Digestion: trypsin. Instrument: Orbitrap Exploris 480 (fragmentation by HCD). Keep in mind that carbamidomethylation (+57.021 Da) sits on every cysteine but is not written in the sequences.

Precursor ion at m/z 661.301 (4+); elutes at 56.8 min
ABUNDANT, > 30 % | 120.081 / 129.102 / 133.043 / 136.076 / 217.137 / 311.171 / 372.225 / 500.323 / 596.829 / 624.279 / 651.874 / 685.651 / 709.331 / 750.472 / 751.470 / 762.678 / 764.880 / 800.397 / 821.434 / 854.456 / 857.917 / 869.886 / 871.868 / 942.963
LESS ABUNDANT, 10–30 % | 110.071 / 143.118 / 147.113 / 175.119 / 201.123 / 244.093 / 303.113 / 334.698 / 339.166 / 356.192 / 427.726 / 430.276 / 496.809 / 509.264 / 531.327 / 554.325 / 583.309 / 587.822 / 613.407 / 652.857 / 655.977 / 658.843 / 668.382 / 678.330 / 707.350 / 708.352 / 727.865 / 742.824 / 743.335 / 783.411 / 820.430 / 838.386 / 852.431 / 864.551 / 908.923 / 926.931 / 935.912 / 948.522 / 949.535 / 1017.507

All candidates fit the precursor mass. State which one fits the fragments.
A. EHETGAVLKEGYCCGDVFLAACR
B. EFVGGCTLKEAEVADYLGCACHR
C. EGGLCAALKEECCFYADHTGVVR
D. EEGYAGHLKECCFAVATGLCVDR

C

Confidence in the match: very strong, 99%
Assigned peaks:
| m/z | ion |
|---|---|
| 175.119 | y_1 |
| 430.276 | y_4 |
| 531.327 | y_5 |
| 668.382 | y_6 |
| 334.698 | y_6^2 |
| 783.411 | y_7 |
| 854.456 | y_8 |
| 427.726 | y_8^2 |
| 1017.507 | y_9 |
| 509.264 | y_9^2 |
| 742.824 | y_12^2 |
| 871.868 | y_14^2 |
| 935.912 | y_15^2 |
| 624.279 | y_15^3 |
| 685.651 | y_17^3 |
| 709.331 | y_18^3 |
| 762.678 | y_19^3 |
| 838.386 | y_22^3 |
| 244.093 | b_3 |
| 339.166 | b_4-H2O |
| 303.113 | internal CAA |
| 110.071 | immonium H |
| 120.081 | immonium F |
| 133.043 | immonium C(cam) |
| 136.076 | immonium Y |